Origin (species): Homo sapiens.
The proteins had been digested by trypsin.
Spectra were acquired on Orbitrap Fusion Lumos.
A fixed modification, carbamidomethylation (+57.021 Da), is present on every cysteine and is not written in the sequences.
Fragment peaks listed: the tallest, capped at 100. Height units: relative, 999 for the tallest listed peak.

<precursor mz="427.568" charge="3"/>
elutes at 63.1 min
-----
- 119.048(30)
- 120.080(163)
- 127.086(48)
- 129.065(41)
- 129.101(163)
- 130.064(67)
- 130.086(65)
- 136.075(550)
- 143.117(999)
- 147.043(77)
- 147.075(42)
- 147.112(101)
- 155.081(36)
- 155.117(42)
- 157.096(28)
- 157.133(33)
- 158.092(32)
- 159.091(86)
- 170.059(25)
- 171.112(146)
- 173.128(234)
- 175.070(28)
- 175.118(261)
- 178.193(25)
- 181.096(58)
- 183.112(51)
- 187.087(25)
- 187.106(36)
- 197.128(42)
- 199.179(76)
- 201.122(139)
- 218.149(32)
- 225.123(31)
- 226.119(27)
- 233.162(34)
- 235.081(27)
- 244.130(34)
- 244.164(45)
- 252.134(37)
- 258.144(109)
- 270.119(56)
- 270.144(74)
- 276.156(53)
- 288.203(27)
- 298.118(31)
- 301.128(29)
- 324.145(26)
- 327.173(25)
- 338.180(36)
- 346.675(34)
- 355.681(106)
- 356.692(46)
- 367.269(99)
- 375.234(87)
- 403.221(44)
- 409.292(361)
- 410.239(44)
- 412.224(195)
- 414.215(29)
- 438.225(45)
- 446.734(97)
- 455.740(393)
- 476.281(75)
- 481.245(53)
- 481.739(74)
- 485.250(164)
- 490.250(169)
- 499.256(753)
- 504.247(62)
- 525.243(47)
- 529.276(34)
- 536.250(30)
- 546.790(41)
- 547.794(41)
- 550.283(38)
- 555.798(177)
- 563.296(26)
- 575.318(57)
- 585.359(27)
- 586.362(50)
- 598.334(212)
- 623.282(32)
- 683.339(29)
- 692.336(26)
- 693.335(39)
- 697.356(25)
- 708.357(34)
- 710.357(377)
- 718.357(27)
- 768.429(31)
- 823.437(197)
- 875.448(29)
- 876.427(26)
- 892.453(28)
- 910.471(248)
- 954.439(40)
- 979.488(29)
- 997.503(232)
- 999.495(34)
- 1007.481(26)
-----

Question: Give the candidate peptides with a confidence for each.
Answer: LGISTFWSLEK (95%)

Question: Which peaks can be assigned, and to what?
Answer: a2 (143.117), y8(2+) (499.256), y7(2+) (455.740), y7 (910.471), int. IS-CO (173.128), y8 (997.503), y9(2+) (555.798), y8-H2O(2+) (490.250), imm F (120.080), y1-H2O (129.101), b2 (171.112), int. IS (201.122), y2-H2O (258.144), y1 (147.112), y7-H2O(2+) (446.734), imm W (159.091), y4 (476.281), y1-NH3 (130.086), y2 (276.156), int. IS-H2O (183.112), y9-H2O(2+) (546.790), y8-H2O (979.488), b8 (892.453)